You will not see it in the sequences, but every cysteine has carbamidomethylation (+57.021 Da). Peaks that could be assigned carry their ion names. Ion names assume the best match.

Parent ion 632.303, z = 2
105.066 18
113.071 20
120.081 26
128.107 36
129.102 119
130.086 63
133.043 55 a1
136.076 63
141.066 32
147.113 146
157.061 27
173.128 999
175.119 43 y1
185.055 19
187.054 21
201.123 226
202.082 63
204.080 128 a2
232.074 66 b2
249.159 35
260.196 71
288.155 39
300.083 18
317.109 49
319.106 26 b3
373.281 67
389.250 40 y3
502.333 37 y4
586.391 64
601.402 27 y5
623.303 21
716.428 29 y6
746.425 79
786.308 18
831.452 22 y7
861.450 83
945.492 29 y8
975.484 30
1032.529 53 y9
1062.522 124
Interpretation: CASNDDVITIR (0.99)
Formula: C50H86N16O20S | Calculated monoisotopic mass: 1262.5925 Da | Share of listed intensity explained: 18% | Bond coverage: 8 of 10 | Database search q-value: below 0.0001 | From protein: DNA sliding clamp PCNA (TRIADDRAFT_50695, B3S4Q9) | Location: 81-91 | Stretches of unproven order: C1-A2, T9-I10
Further peaks fit a co-eluting peptide: SISNDCGGVIIK (2+), giving y1 at 147.11; b2 at 201.12; y2 at 260.20; b3 at 288.16; y3 at 373.28; y6 at 586.39; y7 at 746.43; y8 at 861.45; y9 at 975.48; y10 at 1062.52

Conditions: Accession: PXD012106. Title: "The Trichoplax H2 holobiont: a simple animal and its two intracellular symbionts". The sample was taken from Trichoplax sp. H2. Conditions of this sample: material: whole animals. Protease for the digest: trypsin. Spectra from Q Exactive, fragmentation method HCD.